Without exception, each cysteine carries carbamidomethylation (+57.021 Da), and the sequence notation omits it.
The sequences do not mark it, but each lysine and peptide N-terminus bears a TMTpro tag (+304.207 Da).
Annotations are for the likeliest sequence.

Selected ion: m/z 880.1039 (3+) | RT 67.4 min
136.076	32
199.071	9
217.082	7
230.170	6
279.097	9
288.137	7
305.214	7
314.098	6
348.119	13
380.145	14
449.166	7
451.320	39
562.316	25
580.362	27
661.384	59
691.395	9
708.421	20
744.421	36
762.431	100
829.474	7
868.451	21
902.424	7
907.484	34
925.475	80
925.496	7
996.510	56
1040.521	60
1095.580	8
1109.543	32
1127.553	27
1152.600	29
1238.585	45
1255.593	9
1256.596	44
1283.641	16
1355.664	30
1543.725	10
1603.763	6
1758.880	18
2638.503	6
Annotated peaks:
451.320,y1
580.362,y2
708.421,y3
868.451,y4
925.475,y5
996.510,y6
1095.580,y7
1152.600,y8
1283.641,y9
562.316,b3
661.384,b4
762.431,b5
925.496,b6
1040.521,b7
1127.553,b8
1256.596,b9
1355.664,b10
1543.725,b12
691.395,y3-NH3
744.421,b5-H2O
907.484,b6-H2O
1109.543,b8-H2O
1238.585,b9-H2O
199.071,internal SE-H2O
217.082,internal SE
279.097,internal YD
288.137,internal VMG
380.145,internal TYD
136.076,Imm-Y
305.214,tag ion
Potential peptides:
1) AADVTYDSEVMGVAGCQEK (99%)
Calculated mass: 2637.2911 Da | Precursor mass error: -0.5 ppm | Intensity explained: 91% | Bonds covered: 16 of 18 | Protein: A-kinase anchor protein 12 (Akap12, Q5QD51) | Order taken from the database: A1-D3

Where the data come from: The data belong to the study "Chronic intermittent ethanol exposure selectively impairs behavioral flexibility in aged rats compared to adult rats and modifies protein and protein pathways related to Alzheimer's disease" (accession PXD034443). Sample: Rattus norvegicus. Cleavage enzyme: trypsin. Spectra from Q Exactive HF.